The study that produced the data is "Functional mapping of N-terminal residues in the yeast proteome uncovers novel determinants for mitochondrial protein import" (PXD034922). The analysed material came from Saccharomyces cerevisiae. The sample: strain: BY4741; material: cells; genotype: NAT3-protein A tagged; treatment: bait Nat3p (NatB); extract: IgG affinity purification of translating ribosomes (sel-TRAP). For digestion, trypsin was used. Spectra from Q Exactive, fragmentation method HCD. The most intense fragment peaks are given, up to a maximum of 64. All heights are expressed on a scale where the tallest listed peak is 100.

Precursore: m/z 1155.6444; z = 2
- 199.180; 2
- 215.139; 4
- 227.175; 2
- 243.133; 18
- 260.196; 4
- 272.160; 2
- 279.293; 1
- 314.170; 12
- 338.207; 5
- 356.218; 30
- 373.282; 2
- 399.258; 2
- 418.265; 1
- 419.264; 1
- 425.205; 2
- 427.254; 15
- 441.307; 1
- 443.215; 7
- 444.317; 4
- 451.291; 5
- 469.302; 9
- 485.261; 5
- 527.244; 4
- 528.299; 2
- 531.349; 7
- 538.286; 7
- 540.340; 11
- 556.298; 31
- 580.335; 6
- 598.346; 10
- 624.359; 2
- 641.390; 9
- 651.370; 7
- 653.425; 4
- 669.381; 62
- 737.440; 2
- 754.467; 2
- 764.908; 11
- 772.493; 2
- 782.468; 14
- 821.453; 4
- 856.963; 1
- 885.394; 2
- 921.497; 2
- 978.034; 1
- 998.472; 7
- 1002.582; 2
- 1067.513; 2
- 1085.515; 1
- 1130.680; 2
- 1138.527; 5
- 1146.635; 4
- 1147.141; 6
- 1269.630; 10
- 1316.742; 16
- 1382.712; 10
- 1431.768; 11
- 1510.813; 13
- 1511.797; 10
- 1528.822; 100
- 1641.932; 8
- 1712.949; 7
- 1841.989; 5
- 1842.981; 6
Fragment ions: 260.196: y2, 373.282: y3, 444.317: y4, 531.349: y5, 772.493: y7, 1002.582: y9, 1130.680: y10, 1316.742: y12, 1431.768: y13, 1528.822: y14, 764.908: y14^2+, 821.453: y15^2+, 1712.949: y16, 1841.989: y17, 921.497: y17^2+, 978.034: y18^2+, 243.133: b2, 356.218: b3, 469.302: b4, 598.346: b5, 669.381: b6, 782.468: b7, 1510.813: y14-H2O, 1511.797: y14-NH3, 338.207: b3-H2O, 451.291: b4-H2O, 580.335: b5-H2O, 651.370: b6-H2O, 215.139: a2, 441.307: a4, 641.390: a6, 754.467: a7, 1146.635: precursor-H2O^2+, 1147.141: precursor-NH3^2+, 199.180: int LI-CO, 227.175: int LI, 272.160: int ISA, 314.170: int IEA, 427.254: int IIEA, 527.244: int PN[+0.9840]GEK, 1842.981: y17 isotope
Proposed sequence: ELIIEALPN[+0.9840]GEKTEQISALLK
Assignment confidence: almost certain
Mods: deamidation on N9; Monoisotopic mass: 2309.2730 Da; Precursor error: +0.5 ppm; Intensity explained: 78%; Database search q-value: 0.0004; Protein's organism: Saccharomyces cerevisiae; Measured neutral mass: 2309.274 Da